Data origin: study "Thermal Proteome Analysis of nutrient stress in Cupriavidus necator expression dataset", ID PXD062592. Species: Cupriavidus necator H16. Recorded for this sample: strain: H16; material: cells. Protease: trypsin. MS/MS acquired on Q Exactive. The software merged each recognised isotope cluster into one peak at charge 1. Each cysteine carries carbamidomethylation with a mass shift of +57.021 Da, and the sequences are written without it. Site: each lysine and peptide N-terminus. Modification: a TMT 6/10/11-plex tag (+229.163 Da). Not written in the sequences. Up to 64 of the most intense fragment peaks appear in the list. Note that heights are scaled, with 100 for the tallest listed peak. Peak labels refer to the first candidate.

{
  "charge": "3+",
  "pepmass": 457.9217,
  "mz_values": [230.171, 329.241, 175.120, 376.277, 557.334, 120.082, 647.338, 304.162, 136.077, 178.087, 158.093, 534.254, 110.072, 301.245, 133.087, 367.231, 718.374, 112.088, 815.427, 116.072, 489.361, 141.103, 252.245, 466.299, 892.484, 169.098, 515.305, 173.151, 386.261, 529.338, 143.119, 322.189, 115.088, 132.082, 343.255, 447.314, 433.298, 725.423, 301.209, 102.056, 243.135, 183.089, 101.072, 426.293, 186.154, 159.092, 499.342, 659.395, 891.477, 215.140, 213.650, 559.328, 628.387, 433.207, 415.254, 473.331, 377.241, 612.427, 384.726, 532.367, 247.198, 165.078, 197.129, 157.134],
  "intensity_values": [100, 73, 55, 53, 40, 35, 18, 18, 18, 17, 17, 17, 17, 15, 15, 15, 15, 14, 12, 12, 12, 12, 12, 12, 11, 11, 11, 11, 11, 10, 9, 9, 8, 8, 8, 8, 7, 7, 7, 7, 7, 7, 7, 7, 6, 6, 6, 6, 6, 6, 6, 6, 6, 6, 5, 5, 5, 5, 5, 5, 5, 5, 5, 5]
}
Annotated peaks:
mz,ion
230.17,cleaved tag
329.24,b1
175.12,y1
557.33,b3
647.34,y5
304.16,y2
158.09,y1-NH3
534.25,y4
301.25,a1
718.37,y6
112.09,imm. R-NH3
815.43,y7
529.34,a3
725.42,b5
102.06,imm. E
426.29,b2
433.21,y3
Leading candidate: VPMPALTEER (high, 99%)
PTMs: only the fixed ones
Formula: C57[13C]4H103N14[15N]O18S
Calculated monoisotopic mass: 1370.7431 Da
Precursor mass error: +0.1 ppm
Share of listed intensity explained: 47%
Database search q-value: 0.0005
From protein: Ribosome-recycling factor (frr, Q0KA19)
Protein positions: 101-110
Measured neutral mass: 1370.743 Da